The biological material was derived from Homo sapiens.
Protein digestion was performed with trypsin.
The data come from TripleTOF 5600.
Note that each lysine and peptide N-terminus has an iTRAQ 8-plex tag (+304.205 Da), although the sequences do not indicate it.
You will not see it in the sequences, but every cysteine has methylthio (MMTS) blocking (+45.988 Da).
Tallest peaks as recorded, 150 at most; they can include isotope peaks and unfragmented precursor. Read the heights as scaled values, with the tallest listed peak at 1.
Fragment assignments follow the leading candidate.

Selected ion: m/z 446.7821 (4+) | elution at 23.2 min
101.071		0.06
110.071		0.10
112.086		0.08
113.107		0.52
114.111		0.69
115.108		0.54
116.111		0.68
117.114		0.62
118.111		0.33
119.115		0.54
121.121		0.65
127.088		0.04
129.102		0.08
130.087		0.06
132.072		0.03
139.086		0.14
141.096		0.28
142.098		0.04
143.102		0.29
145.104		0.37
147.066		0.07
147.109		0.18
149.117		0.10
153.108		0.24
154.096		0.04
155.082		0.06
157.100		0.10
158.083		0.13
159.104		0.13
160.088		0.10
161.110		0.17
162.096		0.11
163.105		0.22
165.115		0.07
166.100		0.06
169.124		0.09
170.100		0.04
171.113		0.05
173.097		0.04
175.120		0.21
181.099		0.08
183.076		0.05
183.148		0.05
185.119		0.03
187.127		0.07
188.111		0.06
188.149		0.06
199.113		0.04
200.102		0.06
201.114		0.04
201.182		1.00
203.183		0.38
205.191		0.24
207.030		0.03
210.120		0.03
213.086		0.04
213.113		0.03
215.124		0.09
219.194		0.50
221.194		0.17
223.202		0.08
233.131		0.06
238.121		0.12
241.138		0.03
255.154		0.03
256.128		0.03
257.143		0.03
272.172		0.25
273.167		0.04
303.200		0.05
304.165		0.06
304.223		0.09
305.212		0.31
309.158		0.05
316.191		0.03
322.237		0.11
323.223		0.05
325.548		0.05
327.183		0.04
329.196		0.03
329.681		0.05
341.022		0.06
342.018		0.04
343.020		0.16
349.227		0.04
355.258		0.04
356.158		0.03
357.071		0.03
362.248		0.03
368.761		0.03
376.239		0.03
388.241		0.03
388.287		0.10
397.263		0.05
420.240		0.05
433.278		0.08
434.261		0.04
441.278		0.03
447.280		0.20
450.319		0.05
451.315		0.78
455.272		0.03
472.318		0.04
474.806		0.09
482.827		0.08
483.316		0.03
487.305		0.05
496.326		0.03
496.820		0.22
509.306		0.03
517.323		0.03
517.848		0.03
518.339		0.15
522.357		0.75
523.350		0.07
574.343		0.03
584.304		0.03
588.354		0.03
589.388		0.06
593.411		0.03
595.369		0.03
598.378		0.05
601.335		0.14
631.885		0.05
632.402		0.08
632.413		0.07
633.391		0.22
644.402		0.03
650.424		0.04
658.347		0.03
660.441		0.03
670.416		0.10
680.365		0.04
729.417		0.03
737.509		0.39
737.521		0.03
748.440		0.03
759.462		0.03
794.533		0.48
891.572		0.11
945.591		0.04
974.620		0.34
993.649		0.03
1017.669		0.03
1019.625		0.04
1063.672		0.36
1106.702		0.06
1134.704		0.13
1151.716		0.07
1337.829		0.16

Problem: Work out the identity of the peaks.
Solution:
mz,ion
101.071,imm(Q)
113.107,tag reporter
114.111,tag reporter
115.108,tag reporter
116.111,tag reporter
117.114,tag reporter
118.111,tag reporter
119.115,tag reporter
121.121,tag reporter
256.128,GPT internal
305.212,intact tag
451.315,y1
496.820,b4++
522.357,y2
631.885,b7++
632.402,y3-H2O
633.391,y3-NH3
737.509,b1
794.533,b2
891.572,b3
974.620,b4-H2O
1063.672,b5
1134.704,b6

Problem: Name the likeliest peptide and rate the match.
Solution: KGPTAAQAK
Estimated probability: 99%

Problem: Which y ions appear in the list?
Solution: y1 and y2.

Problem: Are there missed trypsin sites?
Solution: The count is 1, after K1.